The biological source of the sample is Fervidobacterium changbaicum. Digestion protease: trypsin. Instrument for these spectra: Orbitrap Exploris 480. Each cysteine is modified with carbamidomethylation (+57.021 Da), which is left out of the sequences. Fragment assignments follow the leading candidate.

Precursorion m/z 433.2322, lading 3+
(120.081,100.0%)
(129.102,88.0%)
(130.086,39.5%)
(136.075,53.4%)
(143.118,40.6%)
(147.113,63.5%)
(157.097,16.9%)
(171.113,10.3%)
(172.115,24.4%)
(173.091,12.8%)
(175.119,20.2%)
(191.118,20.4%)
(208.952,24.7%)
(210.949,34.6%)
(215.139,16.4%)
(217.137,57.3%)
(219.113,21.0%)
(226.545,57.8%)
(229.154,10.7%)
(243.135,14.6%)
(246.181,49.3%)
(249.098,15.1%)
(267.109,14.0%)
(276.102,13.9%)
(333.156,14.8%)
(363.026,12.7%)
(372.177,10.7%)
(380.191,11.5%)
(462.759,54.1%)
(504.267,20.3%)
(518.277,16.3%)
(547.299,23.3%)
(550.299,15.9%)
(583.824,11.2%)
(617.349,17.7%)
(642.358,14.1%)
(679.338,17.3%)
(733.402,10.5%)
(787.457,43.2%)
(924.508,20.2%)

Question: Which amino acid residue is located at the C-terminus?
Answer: Lysine, K.

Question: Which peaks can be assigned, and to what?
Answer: y(1)-H2O at 129.102; y(1)-NH3 at 130.086; y(1) at 147.113; a(2) at 217.137; y(2)-NH3 at 229.154; y(2) at 246.181; int IEE at 372.177; int IEH at 380.191; y(8)++ at 462.759; y(4) at 504.267; y(9)-H2O++ at 518.277; y(10)++ at 583.824; y(5) at 617.349; y(7) at 787.457; y(8) at 924.508

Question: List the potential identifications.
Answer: MIEHGLIEEVK
Confidence: 99%

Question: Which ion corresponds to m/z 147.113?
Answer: m/z 147.113 corresponds to y(1), i.e. the last residue (K), charge 1+.